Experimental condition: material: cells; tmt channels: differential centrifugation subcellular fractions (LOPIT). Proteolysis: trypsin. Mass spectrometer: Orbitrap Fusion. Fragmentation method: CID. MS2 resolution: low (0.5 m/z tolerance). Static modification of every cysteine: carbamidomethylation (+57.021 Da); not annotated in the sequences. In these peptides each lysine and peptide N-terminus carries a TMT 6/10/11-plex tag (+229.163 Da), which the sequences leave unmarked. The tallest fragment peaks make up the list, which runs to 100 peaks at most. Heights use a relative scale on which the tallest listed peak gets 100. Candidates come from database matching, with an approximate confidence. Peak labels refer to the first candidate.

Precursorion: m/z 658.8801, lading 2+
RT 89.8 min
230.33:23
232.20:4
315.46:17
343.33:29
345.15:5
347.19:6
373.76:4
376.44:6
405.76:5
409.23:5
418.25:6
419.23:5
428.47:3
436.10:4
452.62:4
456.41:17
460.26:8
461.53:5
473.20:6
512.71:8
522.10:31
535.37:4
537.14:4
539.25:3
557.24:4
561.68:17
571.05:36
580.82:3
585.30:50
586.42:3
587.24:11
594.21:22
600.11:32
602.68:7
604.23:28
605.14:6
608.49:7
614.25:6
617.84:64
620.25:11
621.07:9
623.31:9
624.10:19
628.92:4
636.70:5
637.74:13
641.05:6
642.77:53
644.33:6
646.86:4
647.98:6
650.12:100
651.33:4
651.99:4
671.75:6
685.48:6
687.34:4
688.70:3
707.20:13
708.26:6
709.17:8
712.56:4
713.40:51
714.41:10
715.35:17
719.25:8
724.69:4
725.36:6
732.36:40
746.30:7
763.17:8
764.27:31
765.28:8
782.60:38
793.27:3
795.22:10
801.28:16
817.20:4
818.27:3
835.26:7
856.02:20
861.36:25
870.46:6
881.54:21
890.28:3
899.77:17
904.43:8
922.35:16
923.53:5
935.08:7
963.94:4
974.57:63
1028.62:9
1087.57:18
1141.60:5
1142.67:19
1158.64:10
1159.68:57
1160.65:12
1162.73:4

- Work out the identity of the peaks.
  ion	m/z
y3+	436.10
y5+	604.23
y6+	732.36
y7+	861.36
y8+	974.57
b1+	343.33
b2+	456.41
b3+	585.30
b4+	713.40
b6+	881.54
b7+	1028.62
b8+	1142.67
y3-H2O+	418.25
y5-NH3+	587.24
y6-NH3+	715.35
a2+	428.47
parent-H2O++	650.12
b3+ M+1	586.42
y5+ M+1	605.14
b4+ M+1	714.41

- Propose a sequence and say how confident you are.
  ILEQPAFNR
Probability: 0.99

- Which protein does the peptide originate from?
  Uncharacterized protein (PAPYR_4075, A0ABQ8UR23), residues 581 to 589.

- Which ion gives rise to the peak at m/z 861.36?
  m/z 861.36: y7+, the last 7 residues (EQPAFNR), charge 1+.

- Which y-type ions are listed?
  y3, y5, y6, y7 and y8.